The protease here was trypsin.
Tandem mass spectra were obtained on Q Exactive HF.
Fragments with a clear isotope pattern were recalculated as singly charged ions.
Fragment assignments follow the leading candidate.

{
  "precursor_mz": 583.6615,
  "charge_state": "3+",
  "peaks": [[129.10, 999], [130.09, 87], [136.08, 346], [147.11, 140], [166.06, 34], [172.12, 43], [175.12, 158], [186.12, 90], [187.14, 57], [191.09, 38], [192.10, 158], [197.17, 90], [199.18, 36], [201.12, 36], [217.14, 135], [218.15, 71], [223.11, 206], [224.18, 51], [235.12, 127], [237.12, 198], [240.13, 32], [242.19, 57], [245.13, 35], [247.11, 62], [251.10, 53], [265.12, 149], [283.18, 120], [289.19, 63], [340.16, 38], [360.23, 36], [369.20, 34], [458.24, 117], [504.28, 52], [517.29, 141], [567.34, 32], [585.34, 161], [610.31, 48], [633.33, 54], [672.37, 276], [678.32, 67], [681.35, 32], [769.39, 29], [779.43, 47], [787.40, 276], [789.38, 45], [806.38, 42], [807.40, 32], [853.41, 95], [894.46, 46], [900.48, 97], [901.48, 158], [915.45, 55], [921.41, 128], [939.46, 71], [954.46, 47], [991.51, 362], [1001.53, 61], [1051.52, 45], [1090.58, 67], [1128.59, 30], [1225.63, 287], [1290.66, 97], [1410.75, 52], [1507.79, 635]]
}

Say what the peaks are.
y1-H2O = 129.10, y1-NH3 = 130.09, y1 = 147.11, y2-NH3 = 201.12, y2 = 218.15, b2-H2O = 224.18, b2 = 242.19, internal-PGK = 283.18, y3 = 289.19, internal-PGKPH = 517.29, y7 = 779.43, y8 = 894.46, y9 = 991.51, y11 = 1225.63, y13 = 1410.75, y14 = 1507.79

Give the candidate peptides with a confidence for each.
1) KLPGKPHPDTFLEAAK (very strong)

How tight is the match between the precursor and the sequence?
Calculated m/z 583.6613 implies an error of +0.3 ppm.

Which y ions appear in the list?
y1, y2, y3, y7, y8, y9, y11, y13 and y14.

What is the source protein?
Beta-phosphoglucomutase (SRIMR7_21565, A0ABY3Z439), residues 174 to 189.

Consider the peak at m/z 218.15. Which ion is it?
The m/z 218.15 peak is y2, meaning the last 2 residues (AK), charge 1+.